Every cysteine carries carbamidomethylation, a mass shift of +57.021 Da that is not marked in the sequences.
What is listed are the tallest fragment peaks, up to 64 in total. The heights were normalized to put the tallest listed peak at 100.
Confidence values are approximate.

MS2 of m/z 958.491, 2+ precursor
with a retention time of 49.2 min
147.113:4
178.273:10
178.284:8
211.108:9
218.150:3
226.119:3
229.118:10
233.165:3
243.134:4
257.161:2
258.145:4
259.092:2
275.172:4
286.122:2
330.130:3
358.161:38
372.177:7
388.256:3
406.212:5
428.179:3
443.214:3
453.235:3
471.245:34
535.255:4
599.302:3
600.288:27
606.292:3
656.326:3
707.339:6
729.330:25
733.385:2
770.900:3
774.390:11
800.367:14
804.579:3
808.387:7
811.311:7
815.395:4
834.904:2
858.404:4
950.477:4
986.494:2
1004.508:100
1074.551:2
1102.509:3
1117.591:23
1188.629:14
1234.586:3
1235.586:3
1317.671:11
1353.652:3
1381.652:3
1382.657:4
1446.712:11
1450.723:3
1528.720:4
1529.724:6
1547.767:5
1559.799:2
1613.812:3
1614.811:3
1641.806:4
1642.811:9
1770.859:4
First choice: FLDIARQTECFFLQK
Estimated probability: 90%
PTMs: only the fixed ones | Elemental formula: C88H134N22O24S | Calculated monoisotopic mass: 1914.9662 Da | Explained intensity: 11% | Backbone bonds with an ion: 7 of 14 | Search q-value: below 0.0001 | Neutral mass: 1914.967 Da | Residues whose order the peaks leave open: F1-D3, I4-E9
Marked peaks: 147.113 [y1], 233.165 [a2], 257.161 [y2-H2O], 258.145 [y2-NH3], 275.172 [y2], 388.256 [y3], 770.900 [y12^2], 1074.551 [b9], 1234.586 [b10], 1235.586 [b10+i], 1353.652 [a11], 1381.652 [b11], 1382.657 [b11+i], 1528.720 [b12], 1529.724 [b12+i], 1613.812 [a13], 1614.811 [a13+i], 1641.806 [b13]

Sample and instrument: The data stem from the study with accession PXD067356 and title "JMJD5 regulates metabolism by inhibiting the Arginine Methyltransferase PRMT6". The study covers Homo sapiens and Mus musculus. Sample conditions: genotype: JMJD5 catalytically dead mutant. Enzymatic digestion was performed using trypsin. Acquisition: HCD on Orbitrap Fusion Lumos.